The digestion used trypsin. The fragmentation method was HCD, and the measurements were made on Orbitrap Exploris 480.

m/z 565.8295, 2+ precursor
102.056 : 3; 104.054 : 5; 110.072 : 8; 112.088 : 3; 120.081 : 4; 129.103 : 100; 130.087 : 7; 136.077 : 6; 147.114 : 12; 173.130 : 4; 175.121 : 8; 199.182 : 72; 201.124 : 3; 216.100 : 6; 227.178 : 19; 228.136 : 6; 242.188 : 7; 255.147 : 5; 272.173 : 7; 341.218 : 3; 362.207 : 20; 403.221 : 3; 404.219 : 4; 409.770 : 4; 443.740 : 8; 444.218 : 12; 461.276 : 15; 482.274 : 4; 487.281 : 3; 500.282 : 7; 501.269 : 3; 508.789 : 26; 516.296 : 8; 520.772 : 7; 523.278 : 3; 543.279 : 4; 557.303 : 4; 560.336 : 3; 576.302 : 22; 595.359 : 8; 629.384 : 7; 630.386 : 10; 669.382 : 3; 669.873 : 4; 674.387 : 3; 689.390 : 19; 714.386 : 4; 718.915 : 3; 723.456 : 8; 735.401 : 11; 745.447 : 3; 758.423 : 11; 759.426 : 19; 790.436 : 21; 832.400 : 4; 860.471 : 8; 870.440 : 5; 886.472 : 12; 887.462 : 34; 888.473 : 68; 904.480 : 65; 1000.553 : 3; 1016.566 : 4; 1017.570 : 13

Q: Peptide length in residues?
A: Residues: 10.

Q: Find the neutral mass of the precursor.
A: Computed: 1129.644 Da. Method: (m/z − 1.00728) × 2.

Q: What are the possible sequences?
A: LLNTLDVSQK - 0.99

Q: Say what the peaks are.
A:
129.103	y1-H2O
199.182	a2
904.480	y8
887.462	y8-NH3
576.302	y5
790.436	y7
362.207	y3
227.178	b2
689.390	y6
461.276	y4
1017.570	y9
886.472	y8-H2O
147.114	y1
443.740	y8-H2O++
130.087	y1-NH3
500.282	y9-H2O++
216.100	NT internal
228.136	LN internal
341.218	b3

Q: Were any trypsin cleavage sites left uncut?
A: Missed cleavages: none.

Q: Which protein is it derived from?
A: Penicillin binding protein transpeptidase domain (DEACI_0057, A0A8S0Y1E3), residues 587 to 596.